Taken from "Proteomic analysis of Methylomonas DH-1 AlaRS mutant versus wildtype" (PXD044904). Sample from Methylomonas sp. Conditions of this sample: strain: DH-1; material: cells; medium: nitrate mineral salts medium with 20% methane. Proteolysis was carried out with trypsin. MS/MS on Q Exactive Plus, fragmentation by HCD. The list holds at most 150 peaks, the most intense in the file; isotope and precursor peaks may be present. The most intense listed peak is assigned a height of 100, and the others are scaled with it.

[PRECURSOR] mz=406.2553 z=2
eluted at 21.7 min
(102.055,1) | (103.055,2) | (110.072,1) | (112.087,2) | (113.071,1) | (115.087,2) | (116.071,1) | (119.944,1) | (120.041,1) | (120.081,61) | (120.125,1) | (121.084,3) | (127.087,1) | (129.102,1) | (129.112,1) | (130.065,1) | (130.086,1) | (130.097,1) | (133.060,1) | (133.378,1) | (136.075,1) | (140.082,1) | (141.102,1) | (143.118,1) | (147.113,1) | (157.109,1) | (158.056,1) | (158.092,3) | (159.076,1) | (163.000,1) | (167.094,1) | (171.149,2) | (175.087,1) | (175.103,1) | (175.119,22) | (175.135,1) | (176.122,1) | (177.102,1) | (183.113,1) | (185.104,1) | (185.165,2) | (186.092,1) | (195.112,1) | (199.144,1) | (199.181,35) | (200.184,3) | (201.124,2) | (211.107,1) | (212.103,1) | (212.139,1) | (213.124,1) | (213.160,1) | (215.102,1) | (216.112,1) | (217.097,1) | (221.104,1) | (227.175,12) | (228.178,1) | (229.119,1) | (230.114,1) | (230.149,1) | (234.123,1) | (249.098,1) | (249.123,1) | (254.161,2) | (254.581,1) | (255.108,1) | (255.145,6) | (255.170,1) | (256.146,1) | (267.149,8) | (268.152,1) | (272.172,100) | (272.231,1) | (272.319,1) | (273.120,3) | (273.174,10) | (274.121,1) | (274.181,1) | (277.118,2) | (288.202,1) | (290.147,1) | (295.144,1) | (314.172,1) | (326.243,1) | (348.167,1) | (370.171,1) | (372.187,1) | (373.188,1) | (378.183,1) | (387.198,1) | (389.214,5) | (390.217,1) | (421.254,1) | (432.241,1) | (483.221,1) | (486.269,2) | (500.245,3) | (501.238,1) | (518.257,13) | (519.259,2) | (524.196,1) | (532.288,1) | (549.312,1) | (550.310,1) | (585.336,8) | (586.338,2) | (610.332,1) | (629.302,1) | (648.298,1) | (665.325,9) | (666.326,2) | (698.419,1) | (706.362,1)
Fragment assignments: 112.09 (imm(R-NH3)); 129.11 (imm(R)); 157.11 (y(1)-H2O+); 158.09 (y(1)-NH3+); 171.15 (internal VV-CO); 175.12 (y(1)+); 176.12 (y(1)+ 13C); 185.17 (internal IV-CO); 199.14 (internal VV); 199.18 (a(2)+); 200.18 (a(2)+ 13C); 213.16 (internal IV); 215.10 (internal VD); 227.18 (b(2)+); 228.18 (b(2)+ 13C); 254.16 (y(2)-H2O+); 255.15 (y(2)-NH3+); 256.15 (y(2)-NH3+ 13C); 272.17 (y(2)+); 314.17 (internal VVD); 326.24 (b(3)+); 370.17 (y(3)-NH3+); 387.20 (y(3)+); 486.27 (y(4)+); 585.34 (y(5)+); 586.34 (y(5)+ 13C); 698.42 (y(6)+)
Rank 1: LIVVDPR
Probability correct: 99%
PTMs: none | Formula: C37H66N10O10 | Error: -0.4 ppm | Matched intensity: 57% | Backbone bonds with an ion: 6 of 6 | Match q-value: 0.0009 | Order not shown by the fragments: none